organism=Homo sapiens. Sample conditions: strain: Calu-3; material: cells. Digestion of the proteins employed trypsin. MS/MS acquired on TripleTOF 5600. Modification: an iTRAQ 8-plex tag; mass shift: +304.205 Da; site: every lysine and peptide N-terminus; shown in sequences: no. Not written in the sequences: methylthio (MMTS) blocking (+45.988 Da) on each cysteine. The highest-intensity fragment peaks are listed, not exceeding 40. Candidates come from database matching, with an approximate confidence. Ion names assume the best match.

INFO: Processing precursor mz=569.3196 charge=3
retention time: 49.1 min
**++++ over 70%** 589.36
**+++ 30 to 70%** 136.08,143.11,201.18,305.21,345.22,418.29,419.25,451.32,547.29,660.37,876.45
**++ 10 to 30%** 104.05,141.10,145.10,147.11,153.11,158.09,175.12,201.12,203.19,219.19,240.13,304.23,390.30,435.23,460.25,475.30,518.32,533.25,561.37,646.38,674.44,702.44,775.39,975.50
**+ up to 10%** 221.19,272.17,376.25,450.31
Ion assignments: 175.12 = y1 +R, 345.22 = y3 +GL, 460.25 = y4 +D, 547.29 = y5 +S, 660.37 = y6 +L, 775.39 = y7 +D, 876.45 = y8 +T, 418.29 = b1 +I, 589.36 = b3 +GN, 702.44 = b4 +L, 158.09 = y1-NH3, 390.30 = a1, 561.37 = a3, 674.44 = a4, 201.12 = internal LS, 305.21 = intact tag
Call: IGNLQTDLSDGLR
Confidence: 99%
Runners-up: none found
Mods: only the fixed ones | Calculated mass: 1704.9313 Da | Precursor mass error: +3.3 ppm | Intensity explained: 49% | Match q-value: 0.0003 | Protein's organism: Homo sapiens | Neutral mass: 1704.937 Da